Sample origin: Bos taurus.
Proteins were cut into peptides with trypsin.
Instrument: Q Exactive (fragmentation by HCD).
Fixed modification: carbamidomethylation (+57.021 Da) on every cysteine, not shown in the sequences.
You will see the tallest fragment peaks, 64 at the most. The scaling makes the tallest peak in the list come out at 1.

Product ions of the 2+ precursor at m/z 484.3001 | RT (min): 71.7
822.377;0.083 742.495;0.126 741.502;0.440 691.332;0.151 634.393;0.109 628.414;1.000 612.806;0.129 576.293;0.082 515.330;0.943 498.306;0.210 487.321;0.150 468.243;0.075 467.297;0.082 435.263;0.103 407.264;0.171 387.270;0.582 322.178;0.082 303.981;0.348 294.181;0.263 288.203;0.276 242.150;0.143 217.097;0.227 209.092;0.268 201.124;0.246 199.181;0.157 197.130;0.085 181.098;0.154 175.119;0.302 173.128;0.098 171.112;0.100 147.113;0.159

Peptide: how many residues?
8 amino acid residues.

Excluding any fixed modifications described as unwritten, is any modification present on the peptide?
None to report.

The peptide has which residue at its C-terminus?
Residue: arginine (R).

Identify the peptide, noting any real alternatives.
EPILQVLR, probability 0.99

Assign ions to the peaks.
175.119,y1
288.203,y2
387.270,y3
515.330,y4
628.414,y5
741.502,y6
498.306,y4-NH3
209.092,b2-H2O
322.178,b3-H2O
435.263,b4-H2O
242.150,LQ internal